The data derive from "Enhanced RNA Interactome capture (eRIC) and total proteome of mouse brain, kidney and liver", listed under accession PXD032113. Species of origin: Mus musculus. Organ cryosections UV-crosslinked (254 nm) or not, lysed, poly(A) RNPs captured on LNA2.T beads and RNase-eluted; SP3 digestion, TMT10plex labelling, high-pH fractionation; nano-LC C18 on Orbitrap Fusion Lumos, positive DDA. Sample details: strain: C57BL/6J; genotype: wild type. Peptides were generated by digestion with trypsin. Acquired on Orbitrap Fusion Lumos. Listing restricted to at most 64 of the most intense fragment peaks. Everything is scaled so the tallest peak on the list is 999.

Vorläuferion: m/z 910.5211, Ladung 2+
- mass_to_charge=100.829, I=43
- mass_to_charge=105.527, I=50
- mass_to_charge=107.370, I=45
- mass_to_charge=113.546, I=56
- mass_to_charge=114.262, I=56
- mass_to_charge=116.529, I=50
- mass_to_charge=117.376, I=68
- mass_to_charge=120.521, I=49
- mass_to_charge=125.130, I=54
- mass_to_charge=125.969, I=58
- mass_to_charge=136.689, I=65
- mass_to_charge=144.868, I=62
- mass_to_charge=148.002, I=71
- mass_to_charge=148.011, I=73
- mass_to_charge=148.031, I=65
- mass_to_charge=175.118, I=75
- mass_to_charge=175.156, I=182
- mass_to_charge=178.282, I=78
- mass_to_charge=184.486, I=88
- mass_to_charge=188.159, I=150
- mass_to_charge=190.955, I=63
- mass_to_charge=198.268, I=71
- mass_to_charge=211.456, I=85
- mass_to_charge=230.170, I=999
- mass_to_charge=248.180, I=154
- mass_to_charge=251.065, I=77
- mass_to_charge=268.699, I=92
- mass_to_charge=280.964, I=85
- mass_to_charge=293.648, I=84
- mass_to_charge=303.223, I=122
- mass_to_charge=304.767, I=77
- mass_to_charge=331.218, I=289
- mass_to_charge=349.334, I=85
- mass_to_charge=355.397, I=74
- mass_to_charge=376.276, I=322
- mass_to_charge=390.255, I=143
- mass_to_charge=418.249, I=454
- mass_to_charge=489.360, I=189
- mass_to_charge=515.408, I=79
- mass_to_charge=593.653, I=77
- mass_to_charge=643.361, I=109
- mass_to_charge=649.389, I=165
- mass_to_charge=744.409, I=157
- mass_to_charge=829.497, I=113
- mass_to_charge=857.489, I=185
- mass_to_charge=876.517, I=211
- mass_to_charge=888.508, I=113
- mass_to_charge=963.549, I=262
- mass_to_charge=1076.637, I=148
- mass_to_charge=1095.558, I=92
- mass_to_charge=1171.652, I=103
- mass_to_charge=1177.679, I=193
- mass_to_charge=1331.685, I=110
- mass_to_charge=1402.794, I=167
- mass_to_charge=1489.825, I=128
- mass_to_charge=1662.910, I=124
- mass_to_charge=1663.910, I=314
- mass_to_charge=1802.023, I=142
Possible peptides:
1. [TMT6plex]-TSPQTLSNLC[Carbamidomethyl]LK[TMT6plex], 99%
Formula: C73[13C]8H140N18[15N]2O24S
Monoisotopic mass: 1819.0279 Da
Share of listed intensity explained: 58%
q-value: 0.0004
Precursor neutral mass: 1819.028 Da
Fragment ions: intact tag (230.170), a1+ (303.223), b1+ (331.218), y1+ (376.276), a2+ (390.255), b2+ (418.249), y2+ (489.360), b4+ (643.361), y3+ (649.389), b5+ (744.409), a6+ (829.497), b6+ (857.489), y5+ (876.517), y6+ (963.549), y7+ (1076.637), b9+ (1171.652), y8+ (1177.679), b10+ (1331.685), y10+ (1402.794), y11+ (1489.825)